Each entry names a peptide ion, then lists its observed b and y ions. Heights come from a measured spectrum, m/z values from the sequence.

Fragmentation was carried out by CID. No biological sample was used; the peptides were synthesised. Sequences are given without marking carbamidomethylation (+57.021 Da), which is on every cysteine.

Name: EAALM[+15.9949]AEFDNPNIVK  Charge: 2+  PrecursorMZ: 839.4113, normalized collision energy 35
246.181 9 y2
272.124 3 b3
359.265 5 y3
385.208 4 b4
400.219 1 y7 2+
473.308 5 y4
532.244 11 b5
538.275 1 y9 2+
570.361 61 y5
573.793 5 y10 2+
603.281 11 b6
647.311 18 y11 2+
684.404 45 y6
703.853 41 y12 2+
732.323 24 b7
739.371 20 y13 2+
774.890 5 y14 2+
799.431 47 y7
879.392 13 b8
946.499 87 y8
994.419 20 b9
1075.542 60 y9
1108.462 30 b10
1146.579 100 y10
1205.514 3 b11
1293.614 49 y11
1319.557 4 b12
1406.698 7 y12
1432.641 28 b13
1477.736 2 y13
1531.710 17 b14
1548.773 1 y14

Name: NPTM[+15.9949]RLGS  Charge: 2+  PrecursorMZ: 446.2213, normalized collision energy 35
163.071 4 y2
212.103 19 b2
308.647 4 b5 2+
313.151 6 b3
340.673 35 y6 2+
365.189 12 b6 2+
389.200 100 y7 2+
393.700 29 b7 2+
432.257 10 y4
460.186 2 b4
579.292 23 y5
616.287 6 b5
680.340 23 y6
729.371 6 b6

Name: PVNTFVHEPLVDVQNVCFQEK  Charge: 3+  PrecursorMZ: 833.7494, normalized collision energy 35
276.155 5 y2
311.171 4 b3
404.214 7 y3
405.694 2 y6 2+
412.219 3 b4
462.716 3 y7 2+
511.259 5 b9 2+
526.745 12 y8 2+
551.282 25 y4
559.287 7 b5
567.801 21 b10 2+
576.279 7 y9 2+
617.335 34 b11 2+
633.793 2 y10 2+
658.356 8 b6
674.848 100 b12 2+
683.327 4 y11 2+
711.313 93 y5
724.383 44 b13 2+
739.869 3 y12 2+
788.395 90 y13 2+
795.415 6 b7
810.381 31 y6
845.433 24 b15 2+
894.968 68 b16 2+
921.446 11 y15 2+
924.457 84 b8
970.980 11 y16 2+
974.983 21 b17 2+
1021.510 2 b9
1044.515 7 y17 2+
1048.517 17 b18 2+
1052.483 56 y8
1095.038 7 y18 2+
1112.546 26 b19 2+
1134.594 13 b10
1151.551 26 y9
1177.068 20 b20 2+
1201.594 2 y20 2+
1233.663 22 b11
1266.578 25 y10
1348.690 17 b12
1365.647 4 y11
1447.758 9 b13
1478.731 1 y12
1575.817 4 b14

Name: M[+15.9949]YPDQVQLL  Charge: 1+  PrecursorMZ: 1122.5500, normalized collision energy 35
523.186 7 b4
600.372 3 y5
651.244 11 b5
715.398 3 y6
750.313 51 b6
812.451 100 y7
878.371 32 b7
975.515 5 y8
991.455 99 b8

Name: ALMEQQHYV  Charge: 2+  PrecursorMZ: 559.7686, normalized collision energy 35
185.128 10 b2
281.150 6 y2
316.169 8 b3
402.188 3 y6 2+
418.208 18 y3
419.697 7 b7 2+
445.212 16 b4
467.708 100 y7 2+
501.229 54 b8 2+
524.250 15 y8 2+
546.267 17 y4
573.270 5 b5
674.326 18 y5
701.329 7 b6
803.368 28 y6
838.388 6 b7
934.409 38 y7
1001.451 2 b8

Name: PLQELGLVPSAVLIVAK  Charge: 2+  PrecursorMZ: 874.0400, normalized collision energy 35
317.218 1 y3
339.203 8 b3
468.245 10 b4
543.386 2 y5
581.329 16 b5
638.351 6 b6
640.421 2 y13 2+
751.435 26 b7
768.972 3 y15 2+
850.503 53 b8
897.577 100 y9
996.645 40 y10
1109.729 14 y11
1166.751 52 y12
1204.694 1 b12
1279.835 9 y13
1317.778 1 b13
1408.877 4 y14
1430.862 2 b14
1529.930 1 b15

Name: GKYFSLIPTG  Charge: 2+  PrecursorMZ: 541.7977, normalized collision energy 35
177.087 2 y2
186.124 1 b2
274.140 73 y3
349.187 1 b3
387.224 39 y4
453.758 2 b8 2+
496.255 14 b4
500.308 2 y5
504.282 11 b9 2+
513.287 4 y9 2+
583.287 4 b5
587.340 7 y6
696.372 37 b6
734.408 1 y7
809.456 100 b7
897.472 3 y8